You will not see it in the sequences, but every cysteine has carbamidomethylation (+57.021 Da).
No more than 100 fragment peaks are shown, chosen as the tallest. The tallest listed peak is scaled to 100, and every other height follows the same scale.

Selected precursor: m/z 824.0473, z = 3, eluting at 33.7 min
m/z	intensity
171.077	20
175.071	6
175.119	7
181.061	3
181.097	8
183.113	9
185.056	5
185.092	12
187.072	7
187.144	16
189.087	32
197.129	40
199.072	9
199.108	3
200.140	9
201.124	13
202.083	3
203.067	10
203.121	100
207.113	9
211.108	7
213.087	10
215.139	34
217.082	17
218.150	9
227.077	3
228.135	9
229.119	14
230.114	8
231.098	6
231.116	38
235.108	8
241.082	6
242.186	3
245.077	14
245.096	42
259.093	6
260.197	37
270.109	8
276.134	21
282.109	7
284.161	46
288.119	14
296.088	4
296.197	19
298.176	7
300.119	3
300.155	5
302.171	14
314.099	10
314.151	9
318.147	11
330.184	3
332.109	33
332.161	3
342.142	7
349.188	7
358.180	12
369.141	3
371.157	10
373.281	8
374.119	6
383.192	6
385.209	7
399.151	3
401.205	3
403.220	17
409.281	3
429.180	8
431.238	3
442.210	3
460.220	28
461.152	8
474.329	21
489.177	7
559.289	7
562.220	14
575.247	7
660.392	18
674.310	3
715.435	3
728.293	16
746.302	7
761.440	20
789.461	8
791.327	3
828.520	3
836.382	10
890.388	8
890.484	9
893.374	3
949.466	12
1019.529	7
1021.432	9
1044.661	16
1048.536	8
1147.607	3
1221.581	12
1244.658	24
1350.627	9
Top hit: MVSEDPSFQVESDEETGETILK
Confidence: very high
Modifications: none; Formula: C104H164N24O43S; Calculated monoisotopic mass: 2469.1105 Da; Precursor error: +3.9 ppm; Cleavages seen: 15 of 21; Taxon: Vibrio anguillarum; Measured neutral mass: 2469.120 Da
Assignments: 260.197 (y2); 373.281 (y3); 187.144 (y3++); 474.329 (y4); 660.392 (y6); 761.440 (y7); 890.484 (y8); 1019.529 (y9); 1221.581 (y11); 1350.627 (y12); 231.116 (b2); 318.147 (b3); 562.220 (b5); 746.302 (b7); 893.374 (b8); 1021.432 (b9); 242.186 (y2-H2O); 429.180 (b4-H2O); 728.293 (b7-H2O); 203.121 (a2); 270.109 (internal ETG-H2O); 282.109 (internal DPS-H2O); 288.119 (internal ETG); 300.119 (internal DPS); 314.099 (internal SED-H2O); 314.151 (internal PSF-H2O); 332.109 (internal SED); 332.161 (internal PSF); 374.119 (internal DEE); 401.205 (internal GETI); 460.220 (internal PSFQ); 461.152 (internal ESDE); 559.289 (internal PSFQV)
Probable second peptide in the scan: STLTPVVISNMDEIK/2 at m/z 823.94, with 189.087 (b2); 302.171 (b3); 403.220 (b4); 836.382 (y7); 949.466 (y8); 1048.536 (y9); 1147.607 (y10); 1244.658 (y11)

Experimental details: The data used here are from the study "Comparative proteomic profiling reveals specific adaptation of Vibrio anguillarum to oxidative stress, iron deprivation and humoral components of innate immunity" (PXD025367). Organism(s): Vibrio anguillarum. Protease for the digest: trypsin. Measured on Q Exactive (HCD).